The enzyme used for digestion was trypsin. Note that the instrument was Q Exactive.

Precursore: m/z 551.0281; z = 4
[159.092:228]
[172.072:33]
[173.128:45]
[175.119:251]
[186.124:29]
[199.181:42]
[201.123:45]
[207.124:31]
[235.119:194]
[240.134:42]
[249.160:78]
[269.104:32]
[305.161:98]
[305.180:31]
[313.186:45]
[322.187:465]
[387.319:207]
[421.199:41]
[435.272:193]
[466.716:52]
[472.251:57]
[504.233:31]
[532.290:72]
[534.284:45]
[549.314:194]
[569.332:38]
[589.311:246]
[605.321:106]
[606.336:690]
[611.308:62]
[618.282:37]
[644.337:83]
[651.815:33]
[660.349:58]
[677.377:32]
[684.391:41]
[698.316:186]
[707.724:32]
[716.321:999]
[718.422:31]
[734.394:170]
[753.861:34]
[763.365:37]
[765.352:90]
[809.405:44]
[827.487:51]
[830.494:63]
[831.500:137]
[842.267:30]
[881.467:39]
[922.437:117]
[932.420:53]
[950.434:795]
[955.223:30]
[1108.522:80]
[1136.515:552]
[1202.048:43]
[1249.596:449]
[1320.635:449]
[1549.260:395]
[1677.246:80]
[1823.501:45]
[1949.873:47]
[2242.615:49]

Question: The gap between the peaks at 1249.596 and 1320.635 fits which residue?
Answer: Here the gap is 71.039, a match for alanine (A) with its residue mass of 71.037.

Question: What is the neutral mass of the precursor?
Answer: Subtract 1.00728 from the m/z and multiply the result by 4: 2200.083 Da.

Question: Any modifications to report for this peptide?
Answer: None to report.

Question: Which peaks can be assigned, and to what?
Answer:
y1	175.12
y2	322.19
y3	435.27
y4	549.31
y5	606.34
y6	677.38
y7	734.39
y8	881.47
b6	716.32
b8	950.43
b9	1136.52
b10	1249.60
b11	1320.64
y2-NH3	305.16
y4-NH3	532.29
y5-NH3	589.31
y6-NH3	660.35
b6-H2O	698.32
b8-H2O	932.42
b8-H2O++	466.72
b11-H2O++	651.82
b13-H2O++	753.86
a8	922.44
a9	1108.52
int(GN)	172.07
int(SI-CO)	173.13
int(SI)	201.12
int(PH-CO)	207.12
int(PH)	235.12
int(PHW)	421.20
int(DSIR)	472.25
int(PHWL)	534.28
int(PHWLA)	605.32
Imm-W	159.09

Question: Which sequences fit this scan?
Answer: EDSIRDPHWLAFGAGNIFR [almost certain]

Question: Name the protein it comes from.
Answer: Mannitol dehydrogenase family protein (FUT82_00220, A0AAE6M5X3, Treponema phagedenis), residues 28 to 46 (not unique: other genes encoding it, 1).

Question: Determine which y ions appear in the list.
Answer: y1, y2, y3, y4, y5, y6, y7 and y8.